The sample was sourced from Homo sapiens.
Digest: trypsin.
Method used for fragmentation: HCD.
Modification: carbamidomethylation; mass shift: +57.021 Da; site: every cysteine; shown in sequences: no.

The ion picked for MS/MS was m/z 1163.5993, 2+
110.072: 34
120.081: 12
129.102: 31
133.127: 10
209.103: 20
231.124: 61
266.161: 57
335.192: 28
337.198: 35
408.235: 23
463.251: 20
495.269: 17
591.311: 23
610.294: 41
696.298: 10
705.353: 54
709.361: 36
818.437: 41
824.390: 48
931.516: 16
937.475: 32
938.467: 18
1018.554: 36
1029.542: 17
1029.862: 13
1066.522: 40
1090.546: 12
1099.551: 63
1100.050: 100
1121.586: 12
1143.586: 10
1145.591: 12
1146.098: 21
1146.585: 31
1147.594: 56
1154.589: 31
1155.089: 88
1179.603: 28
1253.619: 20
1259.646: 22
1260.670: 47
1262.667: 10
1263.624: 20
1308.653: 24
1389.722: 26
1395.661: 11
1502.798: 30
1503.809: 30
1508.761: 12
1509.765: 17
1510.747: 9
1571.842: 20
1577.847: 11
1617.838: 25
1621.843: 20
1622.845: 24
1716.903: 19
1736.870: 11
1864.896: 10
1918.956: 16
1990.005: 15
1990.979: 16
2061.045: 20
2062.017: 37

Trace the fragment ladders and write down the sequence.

For the precursor at m/z 1163.5993 in charge state 2+, the neutral mass is 2325.184 Da.

The y series is read from the C-terminus and starts from water plus a proton (19.018):
y(n) 335.192: +316.174 = a gap of unknown composition
y(n) 463.251: +128.059 = Q
y(n) 591.311: +128.060 = Q
y(n) 705.353: +114.042 = N
y(n) 818.437: +113.084 = L/I
y(n) 931.516: +113.079 = L/I
y(n) 1018.554: +87.038 = S
y(n) 1147.594: +129.040 = E
y(n) 1260.670: +113.076 = L/I
y(n) 1389.722: +129.052 = E
y(n) 1502.798: +113.076 = L/I
y(n) 1617.838: +115.040 = D
y(n) 1716.903: +99.065 = V
y(n) 1918.956: +202.053 = a gap that fits D + S (order open)
y(n) 1990.005: +71.049 = A
y(n) 2061.045: +71.040 = A
Gap from the last y ion to MH+: 265.15 = a gap that fits H + K (order open)

b series, read from the N-terminus, starting from a proton (1.007):
b2 266.161: +265.154 = a gap that fits H + K (order open)
b3 337.198: +71.037 = A
b4 408.235: +71.037 = A
b5 495.269: +87.034 = S
b6 610.294: +115.025 = D
b7 709.361: +99.067 = V
b8 824.390: +115.029 = D
b9 937.475: +113.085 = L/I
b10 1066.522: +129.047 = E
b11 1179.603: +113.081 = L/I
b12 1308.653: +129.050 = E
b14 1508.761: +200.108 = a gap that fits L/I + S, or T + V (order open)
b15 1621.843: +113.082 = L/I

The steps fix <gap 265.154>AASDVDLELESLLNQQ<gap 316.174>, where a mass stands for residues that they leave open. Mass does not tell L from I, so L stands for either.

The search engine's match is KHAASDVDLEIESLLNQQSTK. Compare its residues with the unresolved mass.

Gap 265.154 -> KH (265.154)
Gap 316.174 -> STK (316.175)
Peptide mass: 2325.181 Da (calculated).

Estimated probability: 0.99
Interpreted peaks:
1100.050,y20 2+ M+1
1155.089,prec-NH3 2+
1099.551,y20 2+
266.161,b2
1147.594,y10
705.353,y6
824.390,b8
1260.670,y11
610.294,b6
818.437,y7
1066.522,b10
2062.017,b19-NH3
709.361,b7
1018.554,y9
337.198,b3
110.072,immonium H
937.475,b9
1154.589,prec-H2O 2+
129.102,y1-H2O
1503.809,y13 M+1
1502.798,y13
1179.603,b11
335.192,y3
1389.722,y12
1617.838,y14
1308.653,b12
1622.845,b15 M+1
591.311,y5
408.235,b4
2061.045,y19
209.103,HA internal
1621.843,b15
463.251,y4
1716.903,y15
495.269,b5
1509.765,b14 M+1
931.516,y8
1918.956,y17
1990.005,y18
1508.761,b14
1090.546,b20 2+
1395.661,b13